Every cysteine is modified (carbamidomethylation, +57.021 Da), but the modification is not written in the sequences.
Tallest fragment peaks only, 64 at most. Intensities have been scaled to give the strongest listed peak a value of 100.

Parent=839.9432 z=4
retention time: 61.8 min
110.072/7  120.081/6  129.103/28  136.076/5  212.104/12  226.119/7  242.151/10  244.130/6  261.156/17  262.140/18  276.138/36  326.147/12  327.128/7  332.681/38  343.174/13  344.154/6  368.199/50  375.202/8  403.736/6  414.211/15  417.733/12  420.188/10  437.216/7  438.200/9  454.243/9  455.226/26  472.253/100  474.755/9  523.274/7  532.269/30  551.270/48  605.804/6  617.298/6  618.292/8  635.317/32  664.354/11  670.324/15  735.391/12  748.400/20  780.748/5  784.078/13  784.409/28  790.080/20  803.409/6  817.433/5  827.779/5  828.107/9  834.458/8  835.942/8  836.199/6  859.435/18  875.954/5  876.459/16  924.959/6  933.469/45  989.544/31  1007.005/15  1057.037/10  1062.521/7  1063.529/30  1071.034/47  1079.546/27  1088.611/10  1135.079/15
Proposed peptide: RGEAHLAVNDFELARADFQKVLQLYPNNK
Confidence in the match: 99%
Modified residues: none
Formula: C150H234N44O44
Precursor error: +0.3 ppm
Share of listed intensity explained: 83%
Cleavages seen: 22 of 28
Organism: Homo sapiens
Neutral mass: 3355.744 Da
Order taken from the database: R1-E3, L13-A16, N28-K29
Fragment assignments: 472.25 = y4, 368.20 = b7++, 551.27 = b5, 1071.03 = b19++, 933.47 = b17++, 332.68 = b6++, 276.14 = b5++, 635.32 = y5, 989.54 = y8, 532.27 = b10++, 1063.53 = b10, 129.10 = y1-H2O, 455.23 = y4-NH3, 748.40 = y6, 790.08 = b21+++, 859.44 = y7-NH3, 261.16 = y2, 876.46 = y7, 1135.08 = b20++, 1007.01 = b18++, 414.21 = b4, 670.32 = b12++, 343.17 = b3, 326.15 = b3-NH3, 212.10 = internal PN, 417.73 = b8++, 735.39 = b7, 664.35 = b6, 242.15 = internal LQ, 1088.61 = y9, 828.11 = b22+++ M+1, 474.76 = b9++, 454.24 = y4-H2O, 375.20 = y3, 618.29 = y5-NH3, 834.46 = b8, 110.07 = imm. H, 1062.52 = b19-NH3++, 523.27 = a5, 120.08 = imm. F, 924.96 = b17-NH3++, 605.80 = b11++, 244.13 = y2-NH3, 136.08 = imm. Y, 817.43 = b8-NH3, 827.78 = b22+++, 875.95 = b16++

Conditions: The specimen is from Homo sapiens. Digestion protease: trypsin. Fragmented by HCD.